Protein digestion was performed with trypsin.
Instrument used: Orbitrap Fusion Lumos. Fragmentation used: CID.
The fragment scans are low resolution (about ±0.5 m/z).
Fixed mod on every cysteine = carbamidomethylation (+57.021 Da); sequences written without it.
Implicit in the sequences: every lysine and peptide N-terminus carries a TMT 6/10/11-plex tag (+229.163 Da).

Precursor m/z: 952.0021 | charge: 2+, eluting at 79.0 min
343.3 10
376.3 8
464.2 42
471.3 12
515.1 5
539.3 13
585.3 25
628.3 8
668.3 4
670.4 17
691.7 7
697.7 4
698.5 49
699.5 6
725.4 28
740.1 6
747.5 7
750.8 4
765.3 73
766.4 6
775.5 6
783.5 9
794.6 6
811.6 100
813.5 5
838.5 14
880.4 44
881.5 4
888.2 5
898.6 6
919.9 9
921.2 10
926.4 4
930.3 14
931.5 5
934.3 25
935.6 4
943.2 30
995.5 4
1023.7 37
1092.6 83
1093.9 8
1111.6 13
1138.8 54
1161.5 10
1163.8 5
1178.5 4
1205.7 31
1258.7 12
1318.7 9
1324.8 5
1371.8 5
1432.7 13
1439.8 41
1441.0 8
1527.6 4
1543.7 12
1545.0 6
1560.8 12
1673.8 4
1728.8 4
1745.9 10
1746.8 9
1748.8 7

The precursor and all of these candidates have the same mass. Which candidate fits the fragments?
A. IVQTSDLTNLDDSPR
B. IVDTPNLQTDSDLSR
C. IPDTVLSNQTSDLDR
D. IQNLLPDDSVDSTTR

Answer: D
b and y ion matches: 4 for A, 4 for B, 3 for C and 19 for D.

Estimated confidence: 99%
Annotated peaks:
343.3 b(1)
464.2 y(4)
471.3 b(2)
585.3 b(3)
670.4 a(4)
698.5 b(4)
699.5 b(4) 13C
747.5 y(7)-18
765.3 y(7)
766.4 y(7) 13C
783.5 a(5)
794.6 b(5)-17
811.6 b(5)
880.4 y(8)
881.5 y(8) 13C
943.2 p-18^2
995.5 y(9)
1023.7 b(7)
1092.6 y(10)
1138.8 b(8)
1205.7 y(11)
1318.7 y(12)
1324.8 b(10)
1432.7 y(13)
1439.8 b(11)
1441.0 b(11) 13C
1543.7 y(14)-17
1560.8 y(14)
1728.8 b(14)